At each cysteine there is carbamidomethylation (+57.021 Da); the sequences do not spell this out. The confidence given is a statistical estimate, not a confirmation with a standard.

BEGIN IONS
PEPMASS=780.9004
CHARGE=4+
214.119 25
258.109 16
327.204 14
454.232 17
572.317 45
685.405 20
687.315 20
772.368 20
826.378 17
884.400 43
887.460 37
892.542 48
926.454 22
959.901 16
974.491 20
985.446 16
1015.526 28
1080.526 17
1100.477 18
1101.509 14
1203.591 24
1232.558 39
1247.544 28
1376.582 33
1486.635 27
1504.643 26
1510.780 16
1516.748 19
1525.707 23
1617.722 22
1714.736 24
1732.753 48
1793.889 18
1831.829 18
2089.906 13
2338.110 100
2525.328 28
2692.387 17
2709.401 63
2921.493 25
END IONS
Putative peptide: AQPDPSPILSHLSQHQNAALQSDLPTQAR (good)
Chemical formula: C133H214N42O45
Error: -0.7 ppm
Share of listed intensity explained: 28%
Source protein: Ubiquitin-associated protein 2b isoform X1 (ubap2b, A0AC58G7Y7)
Protein positions: 387-415
Species: Danio rerio
Observed mass: 3119.572 Da
Matched peaks:
| m/z | ion |
|---|---|
| 572.317 | y5+ |
| 685.405 | y6+ |
| 887.460 | y8+ |
| 1015.526 | y9+ |
| 2525.328 | y23+ |
| 2709.401 | y25+ |
| 2921.493 | y27+ |
| 974.491 | y27+++ |
| 2692.387 | y25-NH3+ |
| 1516.748 | y28-NH3++ |

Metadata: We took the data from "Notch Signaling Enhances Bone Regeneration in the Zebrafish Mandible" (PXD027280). In terms of species, the sample is from Danio rerio. Recorded for this sample: material: regenerating mandible tissue. The digest was prepared with trypsin. MS used: Q Exactive HF. These are deconvoluted peaks, so an ion of higher charge, the precursor included, can appear at its 1+ m/z.